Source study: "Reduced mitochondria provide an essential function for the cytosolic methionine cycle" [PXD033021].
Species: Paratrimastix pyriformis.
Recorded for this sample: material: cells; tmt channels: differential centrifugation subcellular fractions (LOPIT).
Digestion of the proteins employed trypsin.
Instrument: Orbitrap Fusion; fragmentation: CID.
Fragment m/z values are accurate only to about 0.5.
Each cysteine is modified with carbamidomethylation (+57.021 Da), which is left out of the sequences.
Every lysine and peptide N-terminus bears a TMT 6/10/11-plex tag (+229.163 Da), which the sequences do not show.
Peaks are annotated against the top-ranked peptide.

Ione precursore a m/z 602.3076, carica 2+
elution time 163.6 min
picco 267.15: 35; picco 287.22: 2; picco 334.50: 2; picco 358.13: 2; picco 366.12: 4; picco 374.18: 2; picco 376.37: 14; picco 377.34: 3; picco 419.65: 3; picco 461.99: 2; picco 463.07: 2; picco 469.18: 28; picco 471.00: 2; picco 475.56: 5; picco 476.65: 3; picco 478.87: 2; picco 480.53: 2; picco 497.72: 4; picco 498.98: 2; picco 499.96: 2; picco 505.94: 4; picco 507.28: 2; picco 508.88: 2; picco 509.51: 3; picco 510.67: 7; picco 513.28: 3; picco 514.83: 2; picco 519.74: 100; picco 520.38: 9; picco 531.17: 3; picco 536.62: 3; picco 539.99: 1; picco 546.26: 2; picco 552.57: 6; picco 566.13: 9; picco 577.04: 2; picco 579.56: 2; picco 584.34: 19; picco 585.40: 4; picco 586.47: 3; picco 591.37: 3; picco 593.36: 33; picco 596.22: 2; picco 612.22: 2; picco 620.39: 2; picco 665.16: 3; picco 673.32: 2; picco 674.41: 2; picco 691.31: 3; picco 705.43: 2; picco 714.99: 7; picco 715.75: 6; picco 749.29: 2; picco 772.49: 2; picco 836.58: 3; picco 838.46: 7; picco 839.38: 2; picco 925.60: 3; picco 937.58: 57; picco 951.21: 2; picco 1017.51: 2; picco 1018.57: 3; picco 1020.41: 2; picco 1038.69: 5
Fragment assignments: y2 at 267.15, b3 at 531.17, precursor-H2O++ at 593.36, b4 at 691.31, b5 at 838.46, b5 M+1 at 839.38, b6 at 937.58, b7 at 1038.69
Best match: GPFCFVTF (prob. 0.99)
PTMs: only the fixed ones
Monoisotopic mass: 1202.5997 Da
Precursor error: +0.8 ppm
Bonds covered: 5 of 7
Source protein: Nitric oxide reductase (PAPYR_1392, A0ABQ8USU3)
Protein positions: 84-91
Protein's organism: Paratrimastix pyriformis
Measured neutral mass: 1202.601 Da
Termini: one end was not made by the enzyme